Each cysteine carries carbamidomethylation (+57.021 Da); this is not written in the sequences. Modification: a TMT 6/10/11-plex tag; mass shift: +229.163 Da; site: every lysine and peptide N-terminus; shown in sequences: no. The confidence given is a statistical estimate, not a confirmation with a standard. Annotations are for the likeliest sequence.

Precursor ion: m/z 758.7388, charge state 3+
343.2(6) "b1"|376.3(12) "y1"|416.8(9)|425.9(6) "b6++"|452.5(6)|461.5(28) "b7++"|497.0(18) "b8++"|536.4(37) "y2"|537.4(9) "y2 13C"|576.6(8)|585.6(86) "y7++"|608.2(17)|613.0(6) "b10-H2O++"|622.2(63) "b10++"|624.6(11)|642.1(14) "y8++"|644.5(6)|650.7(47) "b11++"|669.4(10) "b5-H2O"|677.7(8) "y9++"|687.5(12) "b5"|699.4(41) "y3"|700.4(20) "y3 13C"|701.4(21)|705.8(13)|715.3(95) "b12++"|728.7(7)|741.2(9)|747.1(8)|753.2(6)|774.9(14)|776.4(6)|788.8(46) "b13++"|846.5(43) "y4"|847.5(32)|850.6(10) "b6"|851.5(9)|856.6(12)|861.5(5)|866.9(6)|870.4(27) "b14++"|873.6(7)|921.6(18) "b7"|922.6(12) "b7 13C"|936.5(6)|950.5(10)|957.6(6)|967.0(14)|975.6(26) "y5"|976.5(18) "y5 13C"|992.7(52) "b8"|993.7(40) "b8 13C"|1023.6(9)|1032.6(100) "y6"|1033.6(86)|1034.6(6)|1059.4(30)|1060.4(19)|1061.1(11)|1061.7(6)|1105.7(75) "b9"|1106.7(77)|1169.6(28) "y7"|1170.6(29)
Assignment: LSLGSYAALHGEFYCK, probability 99%
Mods: only the fixed ones
Calculated monoisotopic mass: 2273.1920 Da
Mass error: +1.1 ppm
Explained intensity: 66%
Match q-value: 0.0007
From protein: LIM domain-containing protein 2 (LIMD2, Q9BT23)
Protein positions: 74-89
Neutral mass: 2273.195 Da

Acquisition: The specimen is from Homo sapiens. Experimental condition: run type: fraction series; strain: Jurkat; material: cells; health: T-cell acute lymphoblastic leukemia cell line; time: 4 hours; tmt channels: vehicle (DMSO) x3, ALV1 1 µM, ALV2 1 µM; fraction: 13. Cleaved with trypsin. Instrument: Orbitrap Fusion Lumos; fragmentation: CID. Fragment m/z values are accurate only to about 0.5.